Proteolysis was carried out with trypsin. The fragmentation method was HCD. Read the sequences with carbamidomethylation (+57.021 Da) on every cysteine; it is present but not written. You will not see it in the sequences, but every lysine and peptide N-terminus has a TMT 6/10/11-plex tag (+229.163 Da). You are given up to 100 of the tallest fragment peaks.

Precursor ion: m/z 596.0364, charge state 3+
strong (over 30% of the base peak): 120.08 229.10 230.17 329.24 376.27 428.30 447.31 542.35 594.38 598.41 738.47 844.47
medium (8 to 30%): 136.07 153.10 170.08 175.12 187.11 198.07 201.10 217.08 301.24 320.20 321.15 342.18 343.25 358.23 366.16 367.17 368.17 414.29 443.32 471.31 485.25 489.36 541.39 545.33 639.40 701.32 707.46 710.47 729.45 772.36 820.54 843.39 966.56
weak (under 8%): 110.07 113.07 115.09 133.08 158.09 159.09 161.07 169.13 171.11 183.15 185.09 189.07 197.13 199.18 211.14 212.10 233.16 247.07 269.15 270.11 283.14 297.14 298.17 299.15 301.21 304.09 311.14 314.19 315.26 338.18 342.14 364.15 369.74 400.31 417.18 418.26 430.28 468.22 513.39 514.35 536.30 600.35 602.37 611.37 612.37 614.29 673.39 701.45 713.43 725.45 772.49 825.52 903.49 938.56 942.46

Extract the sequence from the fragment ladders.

At charge 3+, a precursor m/z of 596.0364 gives a neutral mass of 1785.087 Da.

y series (read from the C-terminus; start 19.018, water plus a proton):
y1 376.27: +357.25 = K(+229.16)
y2 447.31: +71.04 = A
y3 594.38: +147.07 = F
y4 707.46: +113.08 = L/I
y5 820.54: +113.08 = L/I
Between the last y ion and the whole peptide (MH+): 965.55 = an unread stretch

The b ladder begins at 1.007 (a proton) and is read from the N-terminus:
b1 301.21: +300.20 = A with the terminal +229.16
b2 358.23: +57.02 = G
b3 471.31: +113.08 = L/I
b4 542.35: +71.04 = A
b5 639.40: +97.05 = P
b6 738.47: +99.07 = V
b8 966.56: +228.09 = a mass that would fit M + P, or N + N

Together the steps give AGLAPV(228.09 Da)LLFAK, with each open stretch written as its mass. Any L could be I.

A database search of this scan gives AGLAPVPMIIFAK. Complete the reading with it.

The gap of 228.09 is PM, calculated 228.093.
Whole peptide: calculated 1785.099 Da, measured 1785.087.

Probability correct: 99%
Fragment annotation: 376.27 y1 +K | 447.31 y2 +A | 594.38 y3 +F | 707.46 y4 +I | 820.54 y5 +I | 301.21 b1 +A | 358.23 b2 +G | 471.31 b3 +L | 542.35 b4 +A | 639.40 b5 +P | 738.47 b6 +V | 966.56 b8 +PM | 430.28 y2-NH3 | 443.32 a3 | 514.35 a4 | 710.47 a6 | 938.56 a8 | 342.18 int PMI | 120.08 Imm-F | 230.17 cleaved tag
Probably co-isolated: VVIGMDVAASEFYR/3 at m/z 595.98, with 175.12 y1 | 338.18 y2 | 428.30 b2 | 485.25 y3 | 541.39 b3 | 598.41 b4 | 614.29 y4 | 701.32 y5 | 729.45 b5 | 772.36 y6 | 843.39 y7 | 844.47 b6 | 942.46 y8